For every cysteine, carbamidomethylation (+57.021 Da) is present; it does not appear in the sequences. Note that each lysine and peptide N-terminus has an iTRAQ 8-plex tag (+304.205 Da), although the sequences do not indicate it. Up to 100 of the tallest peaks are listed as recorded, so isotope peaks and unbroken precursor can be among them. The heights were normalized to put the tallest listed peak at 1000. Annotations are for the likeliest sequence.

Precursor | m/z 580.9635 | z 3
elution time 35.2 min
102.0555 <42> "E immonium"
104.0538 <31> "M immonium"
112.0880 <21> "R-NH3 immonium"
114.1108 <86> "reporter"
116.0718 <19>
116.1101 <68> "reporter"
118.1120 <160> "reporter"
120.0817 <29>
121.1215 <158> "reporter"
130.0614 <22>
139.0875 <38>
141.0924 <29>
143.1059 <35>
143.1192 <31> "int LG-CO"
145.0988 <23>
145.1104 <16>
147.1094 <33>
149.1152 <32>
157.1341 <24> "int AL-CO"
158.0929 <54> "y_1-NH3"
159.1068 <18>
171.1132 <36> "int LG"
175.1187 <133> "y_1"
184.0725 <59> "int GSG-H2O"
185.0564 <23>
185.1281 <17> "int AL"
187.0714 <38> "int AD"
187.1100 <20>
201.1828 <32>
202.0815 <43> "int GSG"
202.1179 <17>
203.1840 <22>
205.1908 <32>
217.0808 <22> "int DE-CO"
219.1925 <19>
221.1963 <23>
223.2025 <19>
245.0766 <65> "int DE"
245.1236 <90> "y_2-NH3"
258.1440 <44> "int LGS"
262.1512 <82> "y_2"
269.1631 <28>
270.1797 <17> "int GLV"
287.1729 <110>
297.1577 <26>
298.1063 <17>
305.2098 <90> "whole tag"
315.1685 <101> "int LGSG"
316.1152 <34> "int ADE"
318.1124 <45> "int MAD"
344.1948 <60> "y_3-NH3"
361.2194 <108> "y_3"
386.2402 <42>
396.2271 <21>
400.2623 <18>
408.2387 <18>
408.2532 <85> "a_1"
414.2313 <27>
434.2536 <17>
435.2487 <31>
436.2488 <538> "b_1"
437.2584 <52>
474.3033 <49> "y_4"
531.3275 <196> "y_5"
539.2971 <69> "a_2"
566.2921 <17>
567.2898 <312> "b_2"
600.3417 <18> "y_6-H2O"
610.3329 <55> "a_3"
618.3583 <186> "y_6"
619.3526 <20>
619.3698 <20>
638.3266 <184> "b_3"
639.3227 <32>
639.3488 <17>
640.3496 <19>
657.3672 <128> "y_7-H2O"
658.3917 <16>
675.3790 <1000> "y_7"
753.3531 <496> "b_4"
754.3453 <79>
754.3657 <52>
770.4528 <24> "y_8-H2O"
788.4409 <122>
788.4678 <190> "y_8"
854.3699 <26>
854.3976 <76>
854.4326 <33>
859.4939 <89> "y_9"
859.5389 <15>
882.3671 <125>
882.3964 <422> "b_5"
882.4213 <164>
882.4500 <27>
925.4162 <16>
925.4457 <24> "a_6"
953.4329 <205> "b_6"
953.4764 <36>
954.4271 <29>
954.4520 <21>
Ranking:
1. MMADEALGSGLVSR [almost certain]
Elemental formula: C65[13C]7H125N20[15N]O24S2 | Monoisotopic mass: 1739.8853 Da | Mass error: -9.5 ppm | Observed mass: 1739.869 Da

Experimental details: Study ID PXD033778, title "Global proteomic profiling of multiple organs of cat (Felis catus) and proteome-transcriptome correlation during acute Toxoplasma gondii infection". Material from Felis catus was analysed. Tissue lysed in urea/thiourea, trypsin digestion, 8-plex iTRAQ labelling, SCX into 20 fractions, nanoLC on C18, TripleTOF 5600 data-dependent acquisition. The sample: time: 7 days post-infection. Proteins were proteolysed with trypsin. Recorded on TripleTOF 5600.